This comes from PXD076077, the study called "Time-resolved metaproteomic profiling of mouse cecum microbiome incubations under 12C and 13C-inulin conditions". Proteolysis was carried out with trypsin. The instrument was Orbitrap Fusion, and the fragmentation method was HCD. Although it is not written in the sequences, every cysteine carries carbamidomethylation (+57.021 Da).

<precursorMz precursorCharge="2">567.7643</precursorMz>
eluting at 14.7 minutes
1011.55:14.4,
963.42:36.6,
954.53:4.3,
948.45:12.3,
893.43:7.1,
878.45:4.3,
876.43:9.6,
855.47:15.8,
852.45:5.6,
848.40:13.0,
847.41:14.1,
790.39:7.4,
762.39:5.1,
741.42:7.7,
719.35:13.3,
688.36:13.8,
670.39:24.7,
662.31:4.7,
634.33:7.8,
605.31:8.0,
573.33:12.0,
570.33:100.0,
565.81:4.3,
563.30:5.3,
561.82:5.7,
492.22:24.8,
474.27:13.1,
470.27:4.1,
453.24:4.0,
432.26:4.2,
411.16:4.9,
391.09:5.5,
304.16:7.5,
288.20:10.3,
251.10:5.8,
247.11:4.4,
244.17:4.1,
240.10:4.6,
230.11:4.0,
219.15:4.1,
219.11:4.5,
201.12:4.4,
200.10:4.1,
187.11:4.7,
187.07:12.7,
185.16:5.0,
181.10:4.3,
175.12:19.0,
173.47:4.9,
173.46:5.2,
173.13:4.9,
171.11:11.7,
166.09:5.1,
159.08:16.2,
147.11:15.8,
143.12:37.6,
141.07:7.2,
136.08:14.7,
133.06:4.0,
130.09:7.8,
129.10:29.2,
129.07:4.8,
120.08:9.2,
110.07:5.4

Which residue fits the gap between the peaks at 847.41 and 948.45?
The interval measures 101.04 and matches threonine (T), residue mass 101.05.

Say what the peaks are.
159.08 is a2, 175.12 is y1, 187.07 is b2, 304.16 is y2, 492.22 is y4, 605.31 is y5, 719.35 is y6, 790.39 is y7, 847.41 is y8, 948.45 is y9

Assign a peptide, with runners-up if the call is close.
GETGANLGMER
Confidence: 99%
Runners-up: none
Probable co-eluting peptide: EQNGAAMSLGR/2 at m/z 567.27, with 432.26 is y4, 563.30 is y5, 634.33 is y6, 762.39 is y8, 876.43 is y9